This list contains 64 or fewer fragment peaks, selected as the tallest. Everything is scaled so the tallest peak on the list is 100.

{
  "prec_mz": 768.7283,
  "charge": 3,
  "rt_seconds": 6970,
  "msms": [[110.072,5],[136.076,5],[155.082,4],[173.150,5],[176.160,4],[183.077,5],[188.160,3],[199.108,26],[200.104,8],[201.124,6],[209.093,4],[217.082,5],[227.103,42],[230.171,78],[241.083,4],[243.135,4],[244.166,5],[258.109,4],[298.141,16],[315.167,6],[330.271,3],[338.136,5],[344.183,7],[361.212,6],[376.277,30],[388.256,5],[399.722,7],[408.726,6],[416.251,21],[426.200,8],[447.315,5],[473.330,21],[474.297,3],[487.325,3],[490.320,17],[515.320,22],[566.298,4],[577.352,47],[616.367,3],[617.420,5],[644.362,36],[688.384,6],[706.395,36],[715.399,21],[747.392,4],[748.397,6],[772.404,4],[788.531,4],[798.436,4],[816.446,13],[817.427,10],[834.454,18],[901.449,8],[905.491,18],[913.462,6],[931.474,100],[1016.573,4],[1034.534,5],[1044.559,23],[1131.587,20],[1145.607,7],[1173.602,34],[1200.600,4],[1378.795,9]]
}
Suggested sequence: [TMT6plex]-WVEATDLEPEAQESNK[TMT6plex] (very strong)
Modifications: a TMT 6/10/11-plex tag on the N-terminus and a TMT 6/10/11-plex tag on K16; Molecular formula: C95[13C]8H160N22[15N]2O35; Error: -2.4 ppm; Intensity explained: 82%; Backbone bonds with an ion: 15 of 15; Source protein: CTP synthase 1 (URA7, P28274); Protein's organism: Saccharomyces cerevisiae; Stretches of unproven order: none
Peaks accounted for:
199.108: internal EP-CO
200.104: internal AQ
209.093: internal EP-H2O
217.082: internal TD
227.103: internal EP
230.171: intact tag
243.135: internal LE
258.109: internal QE
298.141: internal PEA
376.277: y1
388.256: a1
408.726: y5-H2O++
416.251: b1
426.200: internal PEAQ
487.325: a2
490.320: y2
515.320: b2
566.298: y8++
577.352: y3
616.367: a3
644.362: b3
688.384: y4-H2O
706.395: y4
715.399: b4
798.436: b5-H2O
816.446: b5
817.427: y5-NH3
834.454: y5
905.491: y6
913.462: b6-H2O
931.474: b6
1034.534: y7
1044.559: b7
1131.587: y8
1145.607: a8
1173.602: b8

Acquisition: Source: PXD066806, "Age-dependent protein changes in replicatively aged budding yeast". Taxonomy: Saccharomyces cerevisiae. Sample conditions: strain: BY4743 (diploid); material: isolated nuclei. The digest was prepared with trypsin. Note that the instrument was Q Exactive.